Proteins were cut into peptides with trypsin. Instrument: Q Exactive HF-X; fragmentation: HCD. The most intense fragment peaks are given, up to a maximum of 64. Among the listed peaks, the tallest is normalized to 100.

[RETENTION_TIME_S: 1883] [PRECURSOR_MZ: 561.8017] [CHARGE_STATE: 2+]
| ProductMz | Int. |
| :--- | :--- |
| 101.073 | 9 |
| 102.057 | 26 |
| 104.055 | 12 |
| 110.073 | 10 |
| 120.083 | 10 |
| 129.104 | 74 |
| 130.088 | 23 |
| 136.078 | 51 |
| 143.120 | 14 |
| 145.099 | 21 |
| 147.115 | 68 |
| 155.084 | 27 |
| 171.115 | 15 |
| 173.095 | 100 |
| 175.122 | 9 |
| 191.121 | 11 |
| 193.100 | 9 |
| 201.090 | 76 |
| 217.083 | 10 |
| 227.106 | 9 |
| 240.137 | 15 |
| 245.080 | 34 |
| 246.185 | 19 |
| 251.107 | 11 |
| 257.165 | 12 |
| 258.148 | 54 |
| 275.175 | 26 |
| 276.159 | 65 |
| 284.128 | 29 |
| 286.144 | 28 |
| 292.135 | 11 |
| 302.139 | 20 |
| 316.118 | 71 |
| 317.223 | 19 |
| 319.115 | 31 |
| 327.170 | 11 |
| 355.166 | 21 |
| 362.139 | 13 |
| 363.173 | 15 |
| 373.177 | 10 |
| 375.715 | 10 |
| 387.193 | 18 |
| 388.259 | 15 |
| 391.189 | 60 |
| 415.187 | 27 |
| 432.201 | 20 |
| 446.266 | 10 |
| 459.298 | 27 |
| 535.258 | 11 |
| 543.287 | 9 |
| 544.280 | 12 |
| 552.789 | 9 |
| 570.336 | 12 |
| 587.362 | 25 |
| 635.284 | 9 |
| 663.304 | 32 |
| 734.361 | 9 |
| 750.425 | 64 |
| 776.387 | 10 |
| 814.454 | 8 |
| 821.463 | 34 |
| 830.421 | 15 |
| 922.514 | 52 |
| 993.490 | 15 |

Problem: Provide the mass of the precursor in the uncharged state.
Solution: Subtract 1.00728 from the m/z and multiply the result by 2: 1121.589 Da.

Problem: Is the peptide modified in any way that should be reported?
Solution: No, nothing to report.

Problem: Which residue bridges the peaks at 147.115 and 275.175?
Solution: The step is 128.060; glutamine (Q) has residue mass 128.059 and matches it.

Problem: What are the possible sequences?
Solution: AETAYQAIQK (almost certain, 99%)

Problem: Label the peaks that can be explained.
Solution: {"101.07": "immonium Q", "102.06": "immonium E", "129.10": "y1-H2O", "130.09": "y1-NH3", "136.08": "immonium Y", "147.12": "y1", "173.10": "a2", "201.09": "b2", "257.17": "y2-H2O", "258.15": "y2-NH3", "275.18": "y2", "284.13": "b3-H2O", "292.14": "internal YQ", "302.14": "b3", "355.17": "b4-H2O", "363.17": "internal AYQ", "373.18": "b4", "375.72": "y6 2+", "388.26": "y3", "459.30": "y4", "570.34": "y5-NH3", "587.36": "y5", "750.43": "y6", "821.46": "y7", "830.42": "b8-H2O", "922.51": "y8"}